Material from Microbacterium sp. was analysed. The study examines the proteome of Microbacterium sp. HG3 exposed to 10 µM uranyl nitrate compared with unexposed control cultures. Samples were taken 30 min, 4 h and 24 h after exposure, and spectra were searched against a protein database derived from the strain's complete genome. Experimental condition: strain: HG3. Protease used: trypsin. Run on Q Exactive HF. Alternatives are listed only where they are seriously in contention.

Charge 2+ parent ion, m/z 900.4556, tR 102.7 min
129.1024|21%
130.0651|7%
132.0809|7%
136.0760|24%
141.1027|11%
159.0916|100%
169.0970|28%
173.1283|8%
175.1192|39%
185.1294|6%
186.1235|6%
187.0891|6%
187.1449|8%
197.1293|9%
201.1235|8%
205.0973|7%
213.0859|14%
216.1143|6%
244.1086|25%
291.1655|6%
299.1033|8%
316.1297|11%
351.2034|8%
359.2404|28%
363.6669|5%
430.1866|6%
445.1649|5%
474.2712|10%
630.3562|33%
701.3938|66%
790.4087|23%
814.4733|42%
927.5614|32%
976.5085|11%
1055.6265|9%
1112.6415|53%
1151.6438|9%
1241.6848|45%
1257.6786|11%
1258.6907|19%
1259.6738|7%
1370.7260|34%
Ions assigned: 159.0916: W immonium; 701.3938: y7+; 1112.6415: y11+; 1241.6848: y12+; 814.4733: y8+; 175.1192: y1+; 1370.7260: y13+; 630.3562: y6+; 927.5614: y9+; 359.2404: y3+; 244.1086: b2+; 316.1297: int WE; 474.2712: y4+; 1055.6265: y10+; 185.1294: int IA; 216.1143: a2+; 430.1866: b3+
Best candidate: GWWEEGQLIAGVDAIR (confidence 99%)
PTMs: none
Formula: C82H122N22O24
Calculated mass: 1798.9002 Da
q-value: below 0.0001
Protein: Proline iminopeptidase (pip, A0A4Y4B7J4)
Protein positions: 247-262
Neutral mass: 1798.897 Da